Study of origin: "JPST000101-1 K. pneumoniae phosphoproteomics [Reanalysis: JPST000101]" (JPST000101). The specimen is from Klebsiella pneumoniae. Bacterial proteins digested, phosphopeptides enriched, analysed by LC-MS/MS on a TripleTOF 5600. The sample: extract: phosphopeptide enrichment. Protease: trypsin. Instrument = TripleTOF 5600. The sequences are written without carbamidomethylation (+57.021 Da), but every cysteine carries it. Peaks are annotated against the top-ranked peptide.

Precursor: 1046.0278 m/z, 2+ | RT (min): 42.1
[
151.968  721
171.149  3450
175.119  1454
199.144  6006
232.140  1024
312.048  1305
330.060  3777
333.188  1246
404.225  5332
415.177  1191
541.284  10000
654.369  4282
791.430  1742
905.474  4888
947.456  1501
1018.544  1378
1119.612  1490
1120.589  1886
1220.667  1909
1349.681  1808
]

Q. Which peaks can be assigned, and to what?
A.
175.119  y1
232.140  y2
333.188  y3
404.225  y4
541.284  y5
654.369  y6
791.430  y7
905.474  y8
1018.544  y9
1119.612  y10
1349.681  y12
199.144  b2
171.149  a2

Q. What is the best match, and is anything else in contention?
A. {"VVLEGDEETTINHIHATGR": "99%"}